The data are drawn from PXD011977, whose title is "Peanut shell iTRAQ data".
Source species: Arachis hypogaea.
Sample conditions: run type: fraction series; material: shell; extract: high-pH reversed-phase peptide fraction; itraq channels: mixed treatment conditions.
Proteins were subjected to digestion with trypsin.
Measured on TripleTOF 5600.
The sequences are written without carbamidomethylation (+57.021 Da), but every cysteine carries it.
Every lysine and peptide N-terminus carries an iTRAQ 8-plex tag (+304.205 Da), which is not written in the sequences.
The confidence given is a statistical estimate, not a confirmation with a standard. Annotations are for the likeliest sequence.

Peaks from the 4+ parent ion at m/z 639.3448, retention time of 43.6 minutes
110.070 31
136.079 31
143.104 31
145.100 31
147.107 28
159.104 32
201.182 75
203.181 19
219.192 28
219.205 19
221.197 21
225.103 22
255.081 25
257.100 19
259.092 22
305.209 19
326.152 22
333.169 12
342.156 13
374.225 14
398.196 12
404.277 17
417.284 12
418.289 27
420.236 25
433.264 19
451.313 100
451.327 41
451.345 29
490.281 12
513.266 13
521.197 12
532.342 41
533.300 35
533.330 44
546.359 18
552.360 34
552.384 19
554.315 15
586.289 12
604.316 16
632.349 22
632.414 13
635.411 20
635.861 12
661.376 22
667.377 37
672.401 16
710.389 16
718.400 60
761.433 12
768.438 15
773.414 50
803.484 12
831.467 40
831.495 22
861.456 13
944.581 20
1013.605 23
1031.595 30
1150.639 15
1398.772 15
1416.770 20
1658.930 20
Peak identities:
ion	m/z
y1 +K	451.313
y2 +T	552.360
b1 +L	418.289
b2 +D	533.330
b4 +AG	661.376
b5 +G	718.400
b6 +I	831.495
b7 +L	944.581
b8 +S	1031.595
b11 +HTF	1416.770
b12²⁺ +E	773.414
b13 +L	1658.930
b8-H2O	1013.605
b9-H2O	1150.639
b11-H2O	1398.772
a6	803.484
imm H	110.070
cleaved tag	305.209
Peptide matches:
  LDAGGILSHTFELETNTK | 99%
Molecular formula: C99[13C]14H184N28[15N]2O36
Calculated monoisotopic mass: 2553.3900 Da
Precursor mass error: -15.6 ppm
Explained intensity: 35%
Backbone bonds with an ion: 12 of 17
Residues the ladder does not order: A3-G4, H9-F11, E14-N16